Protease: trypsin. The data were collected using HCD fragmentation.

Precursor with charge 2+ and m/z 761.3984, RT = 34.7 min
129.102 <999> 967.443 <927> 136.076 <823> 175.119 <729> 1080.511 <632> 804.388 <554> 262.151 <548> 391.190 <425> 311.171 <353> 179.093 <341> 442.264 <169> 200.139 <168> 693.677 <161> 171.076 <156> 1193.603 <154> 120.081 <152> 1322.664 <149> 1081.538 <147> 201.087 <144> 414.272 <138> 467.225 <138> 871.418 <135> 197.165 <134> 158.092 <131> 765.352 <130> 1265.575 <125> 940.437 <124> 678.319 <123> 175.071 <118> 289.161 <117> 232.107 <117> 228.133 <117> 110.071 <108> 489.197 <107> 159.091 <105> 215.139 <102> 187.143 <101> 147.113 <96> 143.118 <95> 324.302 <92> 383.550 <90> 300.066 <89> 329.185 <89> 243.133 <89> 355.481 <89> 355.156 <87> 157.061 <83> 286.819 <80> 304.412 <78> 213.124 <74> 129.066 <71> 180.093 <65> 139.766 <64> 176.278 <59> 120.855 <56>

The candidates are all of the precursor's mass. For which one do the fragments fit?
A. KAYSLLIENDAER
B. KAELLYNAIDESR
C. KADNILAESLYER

B, KAELLYNAIDESR. Count the b and y ions that match: 3 for A, 11 for B and 4 for C.

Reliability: very strong
Interpreted peaks: 136.076 [immonium Y]; 158.092 [y1-NH3]; 175.119 [y1]; 200.139 [b2]; 201.087 [int(AE)]; 215.139 [int(EL-CO)]; 243.133 [int(EL)]; 262.151 [y2]; 311.171 [b3-H2O]; 329.185 [b3]; 391.190 [y3]; 414.272 [a4]; 442.264 [b4]; 489.197 [y4-NH3]; 804.388 [y7]; 967.443 [y8]; 1080.511 [y9]; 1193.603 [y10]; 1322.664 [y11]